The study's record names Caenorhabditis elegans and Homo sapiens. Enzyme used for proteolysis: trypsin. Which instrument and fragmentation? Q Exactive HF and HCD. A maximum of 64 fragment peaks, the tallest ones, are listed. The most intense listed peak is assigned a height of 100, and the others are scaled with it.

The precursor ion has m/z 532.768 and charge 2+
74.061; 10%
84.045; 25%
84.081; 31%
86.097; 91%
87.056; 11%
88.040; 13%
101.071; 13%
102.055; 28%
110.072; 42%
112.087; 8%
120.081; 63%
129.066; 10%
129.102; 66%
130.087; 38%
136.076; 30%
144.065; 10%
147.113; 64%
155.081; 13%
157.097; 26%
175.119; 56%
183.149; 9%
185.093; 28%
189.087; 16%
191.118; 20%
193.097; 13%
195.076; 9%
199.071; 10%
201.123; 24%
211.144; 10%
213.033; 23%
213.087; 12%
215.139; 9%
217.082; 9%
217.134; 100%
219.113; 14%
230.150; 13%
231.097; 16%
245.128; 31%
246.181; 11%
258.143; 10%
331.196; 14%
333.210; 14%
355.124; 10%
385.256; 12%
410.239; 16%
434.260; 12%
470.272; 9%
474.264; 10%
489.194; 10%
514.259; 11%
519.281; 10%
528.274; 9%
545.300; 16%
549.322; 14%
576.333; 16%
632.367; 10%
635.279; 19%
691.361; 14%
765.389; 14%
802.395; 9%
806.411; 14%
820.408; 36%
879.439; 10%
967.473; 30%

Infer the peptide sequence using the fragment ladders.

For precursor m/z 532.768 and charge 2+: neutral mass 1063.521 Da.

y series, read from the C-terminus, beginning at water plus a proton (19.018):
y1 147.113: +128.095 = K
y2 246.181: +99.068 = V
y3 333.210: +87.029 = S
y4 434.260: +101.050 = T
y6 576.333: +142.073 = perhaps A + A
y7 691.361: +115.028 = D
y8 820.408: +129.047 = E
y9 967.473: +147.065 = F
Going from the last y ion to the whole peptide (MH+): 97.06 = P

Take a proton (1.007) as the start and read the b series from the N-terminus:
b2 245.128: +244.121 = possibly F + P, or L/I + M (order not shown)
b4 489.194: +244.066 = possibly D + E (order not shown)

Reading, N- to C-terminus: PFED[142.073 Da]TSVK (unresolved stretches are given as masses).

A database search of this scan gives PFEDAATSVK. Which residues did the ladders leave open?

The gap of 142.073 is AA, calculated 142.074.
Calculated mass 1063.519 Da; observed 1063.521 Da.

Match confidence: 99%
Annotated peaks: 74.061 = imm(T), 84.045 = imm(E-H2O), 84.081 = imm(K-NH3), 88.040 = imm(D), 102.055 = imm(E), 120.081 = imm(F), 129.102 = y(1)-H2O, 130.087 = y(1)-NH3, 147.113 = y(1), 217.134 = a(2), 245.128 = b(2), 246.181 = y(2), 333.210 = y(3), 434.260 = y(4), 489.194 = b(4), 576.333 = y(6), 691.361 = y(7), 802.395 = y(8)-H2O, 820.408 = y(8), 967.473 = y(9)